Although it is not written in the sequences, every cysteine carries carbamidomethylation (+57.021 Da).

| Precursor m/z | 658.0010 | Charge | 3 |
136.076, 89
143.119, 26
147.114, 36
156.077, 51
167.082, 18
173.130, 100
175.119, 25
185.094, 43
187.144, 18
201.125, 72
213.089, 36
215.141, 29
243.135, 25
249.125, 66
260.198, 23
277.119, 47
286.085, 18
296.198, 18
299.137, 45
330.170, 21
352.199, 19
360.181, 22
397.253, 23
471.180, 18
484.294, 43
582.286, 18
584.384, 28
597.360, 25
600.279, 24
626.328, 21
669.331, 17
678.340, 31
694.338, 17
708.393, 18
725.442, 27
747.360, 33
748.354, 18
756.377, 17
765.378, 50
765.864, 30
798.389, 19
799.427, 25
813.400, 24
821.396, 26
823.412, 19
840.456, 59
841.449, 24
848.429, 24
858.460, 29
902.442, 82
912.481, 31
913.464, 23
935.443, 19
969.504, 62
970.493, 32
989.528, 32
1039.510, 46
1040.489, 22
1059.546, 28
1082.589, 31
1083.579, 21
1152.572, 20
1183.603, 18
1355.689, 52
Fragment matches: 147.114 (y1), 173.130 (a2), 201.125 (b2), 260.198 (y2), 296.198 (b3-18), 330.170 (int. SIE), 397.253 (y3), 484.294 (y4), 626.328 (y11-17(2+)), 708.393 (y6-17), 725.442 (y6), 756.377 (y13-18(2+)), 765.378 (y13(2+)), 840.456 (y7), 969.504 (y8), 1082.589 (y9)
Match: ISIEM[Oxidation]NGT[Formyl]LEDQLSHLK
How sure: 85%
Competing matches: other - 15%
PTMs: oxidation on M5 and formylation on T8
Precursor error: +9.8 ppm
Intensity explained: 30%
Cleavages seen: 10 of 16
From protein: Alpha-actinin-4 (ACTN4, O43707)
Location: 675-691
Organism: Homo sapiens
Order not shown by the fragments: I1-S2, I3-E4, M5-T8, Q12-L13

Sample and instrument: Taxonomy: Homo sapiens. Recorded for this sample: material: kidney biopsy, formalin-fixed paraffin-embedded; clinical group: focal segmental glomerulosclerosis (children). The peptides result from digestion with trypsin. Tandem mass spectra were obtained on Q Exactive HF by means of HCD fragmentation.